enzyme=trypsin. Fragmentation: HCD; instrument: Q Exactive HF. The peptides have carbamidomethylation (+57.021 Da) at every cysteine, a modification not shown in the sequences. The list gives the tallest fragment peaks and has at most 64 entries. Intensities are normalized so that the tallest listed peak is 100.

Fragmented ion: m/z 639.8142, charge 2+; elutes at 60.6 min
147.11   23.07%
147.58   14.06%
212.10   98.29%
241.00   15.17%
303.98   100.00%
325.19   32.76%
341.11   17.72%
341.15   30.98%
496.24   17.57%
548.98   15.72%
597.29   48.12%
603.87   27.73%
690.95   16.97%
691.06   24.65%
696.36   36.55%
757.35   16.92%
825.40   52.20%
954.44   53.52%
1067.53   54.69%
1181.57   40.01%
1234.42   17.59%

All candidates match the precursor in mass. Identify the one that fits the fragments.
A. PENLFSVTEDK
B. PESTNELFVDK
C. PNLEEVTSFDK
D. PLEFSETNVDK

C (PNLEEVTSFDK). Matched b and y ions stand at 3 for A, 2 for B, 10 for C and 2 for D.

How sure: 0.99
Fragment matches: 212.10 is b2, 1067.53 is y9, 954.44 is y8, 825.40 is y7, 597.29 is y5, 1181.57 is y10, 696.36 is y6, 325.19 is b3, 147.11 is y1, 496.24 is y4